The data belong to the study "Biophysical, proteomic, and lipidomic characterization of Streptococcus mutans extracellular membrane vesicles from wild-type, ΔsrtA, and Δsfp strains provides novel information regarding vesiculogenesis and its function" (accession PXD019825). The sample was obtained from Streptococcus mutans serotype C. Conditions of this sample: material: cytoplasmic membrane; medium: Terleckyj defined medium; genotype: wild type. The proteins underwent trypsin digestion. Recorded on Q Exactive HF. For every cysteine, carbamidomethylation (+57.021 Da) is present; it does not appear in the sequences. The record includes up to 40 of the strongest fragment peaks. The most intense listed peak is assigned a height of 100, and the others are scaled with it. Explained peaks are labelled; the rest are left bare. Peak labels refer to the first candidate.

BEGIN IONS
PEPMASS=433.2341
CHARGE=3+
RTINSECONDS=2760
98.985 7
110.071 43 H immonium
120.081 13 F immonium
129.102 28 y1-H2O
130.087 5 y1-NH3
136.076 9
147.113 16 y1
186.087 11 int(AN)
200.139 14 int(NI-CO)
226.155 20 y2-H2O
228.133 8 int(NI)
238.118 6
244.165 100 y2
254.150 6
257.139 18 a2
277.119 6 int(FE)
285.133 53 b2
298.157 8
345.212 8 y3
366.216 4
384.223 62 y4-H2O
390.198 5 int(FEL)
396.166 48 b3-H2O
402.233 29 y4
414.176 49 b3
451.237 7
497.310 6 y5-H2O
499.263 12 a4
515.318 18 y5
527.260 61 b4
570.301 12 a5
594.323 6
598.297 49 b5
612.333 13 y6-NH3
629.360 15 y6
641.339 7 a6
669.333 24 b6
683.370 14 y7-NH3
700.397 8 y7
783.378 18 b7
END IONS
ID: HFELAANIGTPK, probability 99%
Monoisotopic mass: 1296.6826 Da | Precursor mass error: -1.7 ppm | Share of listed intensity explained: 94% | Species: Streptococcus mutans | Neutral mass: 1296.680 Da | Residues the ladder does not order: H1-F2